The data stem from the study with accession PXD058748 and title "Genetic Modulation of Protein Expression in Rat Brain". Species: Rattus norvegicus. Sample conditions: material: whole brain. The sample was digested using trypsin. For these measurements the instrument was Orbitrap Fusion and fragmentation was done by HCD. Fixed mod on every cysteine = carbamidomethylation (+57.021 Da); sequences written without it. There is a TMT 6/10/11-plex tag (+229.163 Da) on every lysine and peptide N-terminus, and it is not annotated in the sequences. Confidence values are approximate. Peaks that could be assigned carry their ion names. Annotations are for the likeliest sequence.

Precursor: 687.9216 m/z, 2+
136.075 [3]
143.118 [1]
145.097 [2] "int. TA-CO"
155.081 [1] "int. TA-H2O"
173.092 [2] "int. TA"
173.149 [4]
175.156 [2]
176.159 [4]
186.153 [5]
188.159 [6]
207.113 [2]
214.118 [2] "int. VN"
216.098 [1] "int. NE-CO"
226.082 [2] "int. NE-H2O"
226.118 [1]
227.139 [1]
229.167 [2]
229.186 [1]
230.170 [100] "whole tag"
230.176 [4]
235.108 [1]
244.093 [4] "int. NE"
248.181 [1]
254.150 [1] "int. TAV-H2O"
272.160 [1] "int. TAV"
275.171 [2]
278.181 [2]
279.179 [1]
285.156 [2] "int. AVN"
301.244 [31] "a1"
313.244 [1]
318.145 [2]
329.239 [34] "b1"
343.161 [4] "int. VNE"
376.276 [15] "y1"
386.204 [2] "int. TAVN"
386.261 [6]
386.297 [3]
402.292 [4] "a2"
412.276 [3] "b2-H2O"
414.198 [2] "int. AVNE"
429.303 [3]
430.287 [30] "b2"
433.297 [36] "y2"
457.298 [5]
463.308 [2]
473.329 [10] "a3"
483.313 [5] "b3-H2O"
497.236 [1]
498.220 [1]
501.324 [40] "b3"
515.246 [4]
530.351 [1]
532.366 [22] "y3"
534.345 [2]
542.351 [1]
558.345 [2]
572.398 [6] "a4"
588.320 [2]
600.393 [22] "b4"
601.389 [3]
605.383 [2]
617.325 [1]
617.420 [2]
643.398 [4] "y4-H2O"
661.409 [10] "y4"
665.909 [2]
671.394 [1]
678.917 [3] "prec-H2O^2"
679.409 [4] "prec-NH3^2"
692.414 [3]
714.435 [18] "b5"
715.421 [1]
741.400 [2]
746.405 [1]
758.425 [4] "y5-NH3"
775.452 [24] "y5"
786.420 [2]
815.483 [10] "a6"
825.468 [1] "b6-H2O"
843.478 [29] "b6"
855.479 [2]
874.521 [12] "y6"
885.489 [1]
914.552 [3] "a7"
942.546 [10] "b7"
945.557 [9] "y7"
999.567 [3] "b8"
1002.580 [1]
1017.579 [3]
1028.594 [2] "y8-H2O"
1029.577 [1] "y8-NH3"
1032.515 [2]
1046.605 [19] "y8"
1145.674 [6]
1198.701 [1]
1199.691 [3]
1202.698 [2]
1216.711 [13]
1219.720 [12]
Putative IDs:
1. VTAVNEVGK [confident]
Theoretical neutral mass: 1373.8284 Da
Error: +0.2 ppm
Matched intensity: 79%
Bonds covered: 8 of 8
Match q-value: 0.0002
Order not fixed by the main ion series: none